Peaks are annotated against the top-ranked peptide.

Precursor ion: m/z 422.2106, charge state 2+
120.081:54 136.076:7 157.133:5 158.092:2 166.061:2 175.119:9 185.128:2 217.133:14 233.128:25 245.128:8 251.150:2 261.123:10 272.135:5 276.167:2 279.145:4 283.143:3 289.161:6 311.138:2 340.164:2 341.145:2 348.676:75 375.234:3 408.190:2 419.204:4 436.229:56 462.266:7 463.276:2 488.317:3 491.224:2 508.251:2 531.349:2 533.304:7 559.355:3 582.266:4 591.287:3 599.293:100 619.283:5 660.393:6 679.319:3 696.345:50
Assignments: 120.081 (immonium F); 136.076 (immonium Y); 158.092 (y1-NH3); 175.119 (y1); 217.133 (a2); 233.128 (internal PY-CO); 245.128 (b2); 261.123 (internal PY); 272.135 (y2-NH3); 283.143 (internal YF-CO); 289.161 (y2); 311.138 (internal YF); 340.164 (y5-NH3²⁺); 348.676 (y5²⁺); 408.190 (b3); 419.204 (y3-NH3); 436.229 (y3); 582.266 (y4-NH3); 599.293 (y4); 679.319 (y5-NH3); 696.345 (y5)
Putative IDs:
1. FPYFNR - 99%
Elemental formula: C42H54N10O9
Calculated mass: 842.4075 Da
Bonds covered: 5 of 5
Protein: Sedoheptulokinase (SHPK, Q9UHJ6)
Protein positions: 307-312
Protein's organism: Homo sapiens
Residues whose order the peaks leave open: none

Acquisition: Sample source (organism): Homo sapiens. These are HCD spectra.